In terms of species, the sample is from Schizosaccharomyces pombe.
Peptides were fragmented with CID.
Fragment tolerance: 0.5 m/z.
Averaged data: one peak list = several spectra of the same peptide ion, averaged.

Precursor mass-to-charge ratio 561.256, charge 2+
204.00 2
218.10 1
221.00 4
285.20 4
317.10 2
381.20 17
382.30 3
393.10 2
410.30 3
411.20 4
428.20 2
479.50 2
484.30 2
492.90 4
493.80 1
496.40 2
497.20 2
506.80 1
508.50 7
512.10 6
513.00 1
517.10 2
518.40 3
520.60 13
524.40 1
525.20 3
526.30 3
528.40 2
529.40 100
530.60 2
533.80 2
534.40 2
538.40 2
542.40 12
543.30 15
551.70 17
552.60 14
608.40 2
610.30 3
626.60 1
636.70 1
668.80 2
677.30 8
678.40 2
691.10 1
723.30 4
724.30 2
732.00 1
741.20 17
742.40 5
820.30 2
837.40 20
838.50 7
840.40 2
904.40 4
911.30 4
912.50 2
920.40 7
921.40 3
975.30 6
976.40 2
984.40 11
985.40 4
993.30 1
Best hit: HM[Oxidation]NLNDYAK
Certainty: 99%
Alternative assignments: none
Calculated monoisotopic mass: 1120.4971 Da
Backbone bonds with an ion: 6 of 8
Source protein: Isocitrate dehydrogenase [NAD] subunit 2, mitochondrial (idh2, Q9USP8)
Species: Schizosaccharomyces pombe
Residues the ladder does not order: N3-L4, N5-D6
Marked peaks: 381.20 [y(3) +YAK], 610.30 [y(5) +ND], 837.40 [y(7) +NL], 984.40 [y(8) +M[Oxidation]], 492.90 [y(8)^2], 285.20 [b(2) +HM[Oxidation]], 512.10 [b(4) +NL], 741.20 [b(6) +ND], 904.40 [b(7) +Y], 975.30 [b(8) +A], 382.30 [y(3) iso1], 513.00 [b(4) iso1], 838.50 [y(7) iso1], 976.40 [b(8) iso1], 985.40 [y(8) iso1]